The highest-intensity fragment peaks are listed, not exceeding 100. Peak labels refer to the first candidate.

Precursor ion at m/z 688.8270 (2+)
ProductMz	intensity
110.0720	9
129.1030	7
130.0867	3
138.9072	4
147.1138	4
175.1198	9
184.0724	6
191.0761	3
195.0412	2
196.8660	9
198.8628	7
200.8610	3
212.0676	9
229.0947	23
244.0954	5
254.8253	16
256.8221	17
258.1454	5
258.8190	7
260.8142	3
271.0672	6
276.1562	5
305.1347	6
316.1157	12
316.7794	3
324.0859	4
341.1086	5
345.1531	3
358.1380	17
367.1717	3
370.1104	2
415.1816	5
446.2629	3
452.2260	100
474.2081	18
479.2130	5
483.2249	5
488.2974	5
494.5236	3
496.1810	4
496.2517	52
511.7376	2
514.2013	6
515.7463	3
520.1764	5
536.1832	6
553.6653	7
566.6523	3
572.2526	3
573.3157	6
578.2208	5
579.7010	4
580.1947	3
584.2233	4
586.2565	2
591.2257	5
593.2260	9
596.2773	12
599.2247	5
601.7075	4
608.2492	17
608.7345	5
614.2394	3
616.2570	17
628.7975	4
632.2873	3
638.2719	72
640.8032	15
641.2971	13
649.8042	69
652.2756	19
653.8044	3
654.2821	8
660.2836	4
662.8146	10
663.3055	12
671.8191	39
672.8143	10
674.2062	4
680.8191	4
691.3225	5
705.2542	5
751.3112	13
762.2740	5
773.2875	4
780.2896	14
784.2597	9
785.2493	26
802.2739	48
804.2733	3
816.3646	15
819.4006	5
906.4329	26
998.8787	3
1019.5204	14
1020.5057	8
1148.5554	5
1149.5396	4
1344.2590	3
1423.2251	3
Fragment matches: y1 (175.1198), b2-NH3 (212.0676), b2 (229.0947), b3-NH3 (341.1086), b3 (358.1380), y4 (488.2974), y7 (819.4006), y8 (906.4329), y9 (1019.5204), y10 (1148.5554)
Top hit: NNELSESDANKR
Match confidence: 90%
Other possibilities: none found
Modifications: none | Formula: C53H89N19O24 | Monoisotopic mass: 1375.6328 Da | Precursor mass error: +4.8 ppm | Intensity explained: 11% | Protein match: Dephospho-CoA kinase (CAALFM_C505130CA, Q5AK15) | Location: 151-162

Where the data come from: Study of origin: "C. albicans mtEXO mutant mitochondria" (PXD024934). The sample was taken from Candida albicans. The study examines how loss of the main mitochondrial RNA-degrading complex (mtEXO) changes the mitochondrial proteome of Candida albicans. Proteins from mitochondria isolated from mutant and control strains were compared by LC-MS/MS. Conditions of this sample: material: isolated mitochondria; extract: FASP trypsin digest. The protease used was trypsin. Acquisition details: instrument LTQ Orbitrap Elite, fragmentation HCD.